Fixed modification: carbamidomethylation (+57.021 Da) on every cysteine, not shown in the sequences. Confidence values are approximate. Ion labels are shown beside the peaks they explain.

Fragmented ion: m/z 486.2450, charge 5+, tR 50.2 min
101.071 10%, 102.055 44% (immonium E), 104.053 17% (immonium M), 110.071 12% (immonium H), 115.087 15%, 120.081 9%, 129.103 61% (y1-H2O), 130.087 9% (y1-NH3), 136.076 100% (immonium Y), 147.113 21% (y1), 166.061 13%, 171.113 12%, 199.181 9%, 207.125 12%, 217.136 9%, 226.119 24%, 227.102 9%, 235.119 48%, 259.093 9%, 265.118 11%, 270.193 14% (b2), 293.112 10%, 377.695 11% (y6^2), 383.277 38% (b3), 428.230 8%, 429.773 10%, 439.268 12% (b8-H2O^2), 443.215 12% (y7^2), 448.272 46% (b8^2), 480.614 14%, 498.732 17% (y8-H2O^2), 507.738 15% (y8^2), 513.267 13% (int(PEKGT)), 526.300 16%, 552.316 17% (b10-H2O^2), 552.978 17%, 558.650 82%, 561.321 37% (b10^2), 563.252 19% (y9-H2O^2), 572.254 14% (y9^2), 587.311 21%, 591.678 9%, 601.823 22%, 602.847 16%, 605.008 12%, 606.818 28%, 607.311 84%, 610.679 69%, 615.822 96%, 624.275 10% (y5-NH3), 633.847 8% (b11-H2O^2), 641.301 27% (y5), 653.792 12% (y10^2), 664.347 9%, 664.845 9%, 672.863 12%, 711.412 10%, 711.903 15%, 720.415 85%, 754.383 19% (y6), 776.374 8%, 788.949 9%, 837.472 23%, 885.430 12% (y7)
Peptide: RLLPEKGTPEYEEMINNHEK
Conf.: confident, 99%
Runners-up: none
Molecular formula: C105H167N29O35S
Calculated monoisotopic mass: 2426.1900 Da
Matched intensity: 41%
Bond coverage: 10 of 19

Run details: Sample details: material: tempeh; extract: SDS lysate, S-Trap tryptic peptides. Digestion was done with trypsin. MS2 spectra: HCD, acquired on Orbitrap Exploris 480.